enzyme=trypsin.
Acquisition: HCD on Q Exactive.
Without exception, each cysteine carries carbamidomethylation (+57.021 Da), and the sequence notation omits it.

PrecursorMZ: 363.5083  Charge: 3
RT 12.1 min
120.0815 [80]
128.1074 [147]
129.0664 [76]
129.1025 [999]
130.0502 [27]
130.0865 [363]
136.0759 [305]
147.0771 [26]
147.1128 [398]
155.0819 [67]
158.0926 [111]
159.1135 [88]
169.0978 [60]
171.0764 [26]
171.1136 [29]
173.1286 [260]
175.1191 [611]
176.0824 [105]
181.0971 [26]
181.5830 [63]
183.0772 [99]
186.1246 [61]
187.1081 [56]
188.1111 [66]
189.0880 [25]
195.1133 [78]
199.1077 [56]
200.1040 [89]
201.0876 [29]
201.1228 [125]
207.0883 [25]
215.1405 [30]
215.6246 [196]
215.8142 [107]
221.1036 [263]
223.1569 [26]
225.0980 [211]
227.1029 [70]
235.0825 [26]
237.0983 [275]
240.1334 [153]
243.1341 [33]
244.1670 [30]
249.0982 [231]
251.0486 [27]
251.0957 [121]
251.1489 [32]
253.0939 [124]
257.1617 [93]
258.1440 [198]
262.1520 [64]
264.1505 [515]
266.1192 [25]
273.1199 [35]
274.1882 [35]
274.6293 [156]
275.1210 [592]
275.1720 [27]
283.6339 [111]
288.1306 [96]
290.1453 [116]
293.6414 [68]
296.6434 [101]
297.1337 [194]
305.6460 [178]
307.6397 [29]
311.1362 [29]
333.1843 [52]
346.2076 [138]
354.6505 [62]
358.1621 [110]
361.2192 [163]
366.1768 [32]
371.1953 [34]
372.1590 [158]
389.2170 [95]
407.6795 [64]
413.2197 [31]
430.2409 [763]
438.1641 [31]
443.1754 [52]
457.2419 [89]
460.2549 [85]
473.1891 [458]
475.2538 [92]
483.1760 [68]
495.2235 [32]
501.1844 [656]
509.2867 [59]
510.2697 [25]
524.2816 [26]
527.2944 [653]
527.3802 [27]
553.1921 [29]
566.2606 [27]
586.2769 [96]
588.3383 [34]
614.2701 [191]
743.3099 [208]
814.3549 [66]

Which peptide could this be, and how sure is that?
[-17.0265]-QHDHLEAQK (99%)

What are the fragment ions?
y1-H2O 129.1025, b4 501.1844, a4 473.1891, y1 147.1128, y1-NH3 130.0865, a2 221.1036, b2 249.0982, b6 743.3099, y2-NH3 258.1440, b5 614.2701, b6(2+) 372.1590, y3 346.2076, b4(2+) 251.0957, a5 586.2769, y2-H2O 257.1617, y4 475.2538, y4-H2O 457.2419, b4-H2O 483.1760, b7 814.3549, b7(2+) 407.6795, y5 588.3383, int DHLE 495.2235, int DHL 366.1768, b5(2+) 307.6397, y2 275.1720

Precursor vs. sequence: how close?
The calculated m/z equals 363.5088; accordingly, the error equals -1.5 ppm.

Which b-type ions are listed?
b2, b4, b5, b6 and b7.

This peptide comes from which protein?
Nucleobindin-2 (Nucb2, P81117), residues 378 to 386.

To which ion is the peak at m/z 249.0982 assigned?
It is b2 at m/z 249.0982: the first 2 residues (QH), charge 1+.